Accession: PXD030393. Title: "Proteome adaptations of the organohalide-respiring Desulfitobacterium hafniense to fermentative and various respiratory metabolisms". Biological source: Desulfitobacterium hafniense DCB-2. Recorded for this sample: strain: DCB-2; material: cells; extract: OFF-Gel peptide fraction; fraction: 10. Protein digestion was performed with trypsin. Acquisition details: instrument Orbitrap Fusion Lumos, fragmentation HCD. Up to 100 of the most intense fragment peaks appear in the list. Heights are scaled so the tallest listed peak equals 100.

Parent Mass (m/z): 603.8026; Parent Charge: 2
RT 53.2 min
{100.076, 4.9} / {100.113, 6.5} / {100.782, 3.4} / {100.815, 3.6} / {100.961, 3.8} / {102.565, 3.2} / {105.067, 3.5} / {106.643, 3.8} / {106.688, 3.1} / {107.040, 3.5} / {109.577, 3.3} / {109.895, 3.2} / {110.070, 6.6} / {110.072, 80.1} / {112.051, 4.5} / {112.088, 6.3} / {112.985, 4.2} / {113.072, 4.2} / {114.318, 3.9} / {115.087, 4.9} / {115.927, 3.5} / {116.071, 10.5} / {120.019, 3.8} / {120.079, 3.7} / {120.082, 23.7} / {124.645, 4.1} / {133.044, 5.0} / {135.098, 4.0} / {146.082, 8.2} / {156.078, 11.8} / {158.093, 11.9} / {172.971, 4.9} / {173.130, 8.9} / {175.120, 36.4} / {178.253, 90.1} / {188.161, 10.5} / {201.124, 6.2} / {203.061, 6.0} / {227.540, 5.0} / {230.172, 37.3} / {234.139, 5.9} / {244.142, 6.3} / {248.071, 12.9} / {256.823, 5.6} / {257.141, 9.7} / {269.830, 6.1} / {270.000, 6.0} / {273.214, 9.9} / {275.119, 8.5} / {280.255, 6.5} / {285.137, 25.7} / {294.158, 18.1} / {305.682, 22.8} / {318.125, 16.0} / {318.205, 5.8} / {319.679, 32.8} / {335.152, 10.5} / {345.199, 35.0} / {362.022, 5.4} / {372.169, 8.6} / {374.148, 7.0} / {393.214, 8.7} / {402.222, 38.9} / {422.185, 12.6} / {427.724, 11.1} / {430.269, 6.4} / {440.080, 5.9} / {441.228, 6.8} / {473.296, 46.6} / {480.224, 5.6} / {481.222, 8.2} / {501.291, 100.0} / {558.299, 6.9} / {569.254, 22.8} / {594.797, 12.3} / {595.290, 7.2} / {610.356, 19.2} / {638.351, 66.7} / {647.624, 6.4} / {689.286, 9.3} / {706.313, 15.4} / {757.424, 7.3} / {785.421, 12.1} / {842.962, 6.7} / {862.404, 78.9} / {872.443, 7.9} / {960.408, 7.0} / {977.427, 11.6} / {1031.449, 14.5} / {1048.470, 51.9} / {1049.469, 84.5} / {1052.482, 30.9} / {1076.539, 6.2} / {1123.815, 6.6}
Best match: (tmt)-DGVHFSC(cam)R
Conf.: 99%
Molecular formula: C48[13C]4H80N15[15N]O15S
Monoisotopic mass: 1205.5814 Da
Error: +7.6 ppm
Cleavages seen: 7 of 7
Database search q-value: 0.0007
Source protein: Nitrite and sulphite reductase 4Fe-4S region (Dhaf_0868, B8FX45)
Position in protein: 141-148
Assignments:
ion	m/z
H immonium	110.072
R-NH3 immonium	112.088
F immonium	120.082
C(cam) immonium	133.044
y1-NH3	158.093
y1	175.120
whole tag	230.172
int SC(cam)	248.071
int HF-CO	257.141
int HF	285.137
int GVH	294.158
y2-NH3	318.125
b4++	319.679
y2	335.152
b1	345.199
int HFS	372.169
b5++	393.214
b2	402.222
y3	422.185
b6-H2O++	427.724
int GVHF	441.228
a3	473.296
b3	501.291
y4	569.254
precursor-H2O++	594.797
precursor-NH3++	595.290
a4	610.356
b4	638.351
y5-NH3	689.286
y5	706.313
a5	757.424
b5	785.421
y7	862.404